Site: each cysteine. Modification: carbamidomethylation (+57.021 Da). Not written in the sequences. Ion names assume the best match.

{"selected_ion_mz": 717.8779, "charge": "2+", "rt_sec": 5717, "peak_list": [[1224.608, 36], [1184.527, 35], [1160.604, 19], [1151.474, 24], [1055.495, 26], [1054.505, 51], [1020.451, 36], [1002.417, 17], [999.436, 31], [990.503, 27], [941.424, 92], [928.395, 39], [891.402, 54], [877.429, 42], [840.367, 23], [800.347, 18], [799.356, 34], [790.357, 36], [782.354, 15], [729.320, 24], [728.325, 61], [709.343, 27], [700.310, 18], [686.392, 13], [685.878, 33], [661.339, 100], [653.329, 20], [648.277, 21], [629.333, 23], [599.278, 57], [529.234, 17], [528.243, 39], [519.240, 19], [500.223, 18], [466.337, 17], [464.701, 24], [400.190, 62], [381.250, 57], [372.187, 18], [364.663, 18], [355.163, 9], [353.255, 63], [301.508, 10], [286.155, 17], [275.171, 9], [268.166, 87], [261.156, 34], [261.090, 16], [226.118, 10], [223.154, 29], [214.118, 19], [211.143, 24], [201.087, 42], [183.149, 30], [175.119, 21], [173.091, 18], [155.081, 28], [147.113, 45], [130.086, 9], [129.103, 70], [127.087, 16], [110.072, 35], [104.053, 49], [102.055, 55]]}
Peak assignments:
* 147.113 = y1
* 275.171 = y3
* 840.367 = y8
* 941.424 = y9
* 1054.505 = y10
* 1224.608 = y12
* 661.339 = y13++
* 211.143 = b2
* 268.166 = b3
* 381.250 = b4
* 1160.604 = b11
* 129.103 = y1-H2O
* 130.086 = y1-NH3
* 877.429 = y9-CH4SO
* 990.503 = y10-CH4SO
* 519.240 = y10-NH3++
* 629.333 = y13-CH4SO++
* 183.149 = a2
* 353.255 = a4
* 685.878 = parent-CH4SO++
* 102.055 = immonium E
* 104.053 = immonium M
Top candidate: LPGLITSM(+15.99)ETTGAK
Match probability: 99%
Other possibilities: none found
PTMs: oxidation on M8
Elemental formula: C61H107N15O22S
Matched intensity: 46%
Bonds covered: 8 of 13
Precursor neutral mass: 1433.741 Da

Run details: Sample details: organism: Gallus gallus; fraction: high-pH fraction 7. Cleavage enzyme: trypsin. Acquisition details: instrument Q Exactive, fragmentation HCD.